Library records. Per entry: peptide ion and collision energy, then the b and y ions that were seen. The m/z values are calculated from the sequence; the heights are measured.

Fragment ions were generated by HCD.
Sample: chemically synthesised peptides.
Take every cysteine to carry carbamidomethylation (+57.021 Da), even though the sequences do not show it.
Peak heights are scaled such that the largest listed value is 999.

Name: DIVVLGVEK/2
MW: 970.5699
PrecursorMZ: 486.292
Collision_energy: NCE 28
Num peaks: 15
147.1128 13 y1+
229.1183 463 b2+
276.1554 53 y2+
322.7025 2 y6++
328.1867 175 b3+
372.2367 38 y7++
375.2238 19 y3+
427.2551 55 b4+
428.7787 2 y8++
432.2453 163 y4+
540.3392 6 b5+
545.3293 325 y5+
597.3607 19 b6+
644.3978 508 y6+
743.4662 999 y7+

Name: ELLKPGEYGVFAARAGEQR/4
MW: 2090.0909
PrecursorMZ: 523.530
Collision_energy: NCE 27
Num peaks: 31
175.1190 10 y1+
243.1339 23 b2+
303.1775 63 y2+
335.8457 98 y9+++
356.2180 2 b3+
358.6935 3 y6++
368.8685 15 y10+++
384.2185 8 b7++
394.2121 86 y7++
429.7307 251 y8++
442.2301 34 y12+++
489.2416 3 y4+
494.2609 7 b9++
503.2649 999 y9++
536.6024 296 y15+++
552.7991 173 y10++
560.2787 8 y5+
579.3007 188 y16+++
581.3098 535 y11++
616.9954 69 y17+++
617.3293 84 b11++
654.6901 10 y18+++
662.8415 131 y12++
688.3665 7 b13++
727.3628 15 y13++
755.8735 36 y14++
767.4298 13 b7+
804.3999 186 y15++
930.4931 2 b8+
987.5146 14 b9+
1086.5830 4 b10+

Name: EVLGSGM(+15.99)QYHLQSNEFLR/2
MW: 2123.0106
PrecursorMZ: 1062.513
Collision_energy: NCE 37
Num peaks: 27
175.1190 485 y1+
229.1183 532 b2+
288.2030 114 y2+
342.2024 46 b3+
399.2238 28 b4+
435.2714 331 y3+
486.2558 18 b5+
543.2773 54 b6+
564.3140 129 y4+
572.2989 145 y9++
653.8306 55 y10++
678.3569 184 y5+
690.3127 31 b7+
717.8599 12 y11++
765.3890 679 y6+
791.3776 19 y12++
818.3713 42 b8+
863.4043 28 y14++
891.9150 37 y15++
893.4476 877 y7+
948.4571 42 y16++
1006.5316 989 y8+
1118.4935 34 b10+
1143.5906 999 y9+
1306.6538 414 y10+
1434.7124 130 y11+
1782.8228 18 y15+

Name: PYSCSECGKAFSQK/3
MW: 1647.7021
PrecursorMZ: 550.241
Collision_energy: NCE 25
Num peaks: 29
147.1128 91 y1+
261.1234 260 b2+
275.1714 11 y2+
348.1554 58 b3+
354.7056 14 y6++
362.2034 48 y3+
383.2163 16 y7++
463.2317 75 y8++
508.1860 21 b4+
509.2718 38 y4+
527.7529 16 y9++
570.7261 24 b10++
571.2690 65 y10++
580.3090 96 y5+
595.2181 18 b5+
644.2603 11 b11++
651.2843 134 y11++
687.7763 18 b12++
694.8003 999 y12++
708.4039 14 y6+
724.2607 36 b6+
751.8056 20 b13++
765.4254 54 y7+
776.3320 497 y13++
884.2913 12 b7+
925.4560 46 y8+
941.3128 5 b8+
1054.4987 9 y9+
1141.5306 30 y10+

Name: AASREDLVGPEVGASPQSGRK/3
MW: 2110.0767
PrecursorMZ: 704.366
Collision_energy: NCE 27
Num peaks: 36
147.1128 37 y1+
336.6930 298 y6++
360.2354 32 y3+
380.2090 216 y7++
415.7276 76 y8++
444.2383 259 y9++
447.2674 56 y4+
493.7725 335 y10++
498.7591 72 b10++
563.2804 434 b11++
575.3260 30 y5+
606.8202 382 y12++
612.8146 180 b12++
630.2842 114 b6+
635.3309 455 y13++
641.3253 241 b13++
672.3787 814 y6+
676.8439 63 b14++
684.8651 69 y14++
720.3599 65 b15++
741.4072 68 y15++
743.3682 275 b7+
759.4108 443 y7+
830.4479 247 y8+
842.4366 946 b8+
887.4694 999 y9+
899.4581 548 b9+
982.9929 41 b20++
986.5378 198 y10+
1115.5803 49 y11+
1125.5535 363 b11+
1212.6332 36 y12+
1224.6219 93 b12+
1281.6433 53 b13+
1352.6804 68 b14+
1439.7125 69 b15+

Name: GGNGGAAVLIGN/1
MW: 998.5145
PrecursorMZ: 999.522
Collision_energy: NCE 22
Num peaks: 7
485.2103 80 b7+
515.3188 99 y5+
584.2787 400 b8+
586.3559 57 y6+
697.3628 523 b9+
810.4468 999 b10+
867.4683 402 b11+

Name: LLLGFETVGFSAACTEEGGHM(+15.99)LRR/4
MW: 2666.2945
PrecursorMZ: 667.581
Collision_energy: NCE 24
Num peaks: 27
175.1190 28 y1+
227.1754 405 b2+
340.2595 58 b3+
397.2809 42 b4+
421.7243 27 y7++
454.5398 42 y11+++
486.2456 26 y8++
501.8979 43 y13+++
530.9086 88 y14+++
544.3494 44 b5+
550.7669 55 y9++
579.9314 76 y15+++
598.9385 43 y16+++
601.2908 179 y10++
673.3920 48 b6+
681.3061 427 y11++
716.8246 583 y12++
752.3432 437 y13++
774.4396 135 b7+
795.8592 682 y14++
814.3828 183 y22+++
869.3934 262 y15++
873.5081 72 b8+
897.9042 999 y16++
930.5295 123 b9+
947.4384 149 y17++
997.9622 107 y18++

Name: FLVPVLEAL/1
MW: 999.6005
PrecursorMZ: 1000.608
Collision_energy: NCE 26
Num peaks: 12
203.1390 9 y2+
261.1598 87 b2+
332.1816 12 y3+
360.2282 68 b3+
445.2657 48 y4+
457.2809 111 b4+
544.3341 6 y5+
641.3868 999 y6+
669.4334 100 b6+
740.4553 101 y7+
798.4760 147 b7+
869.5131 173 b8+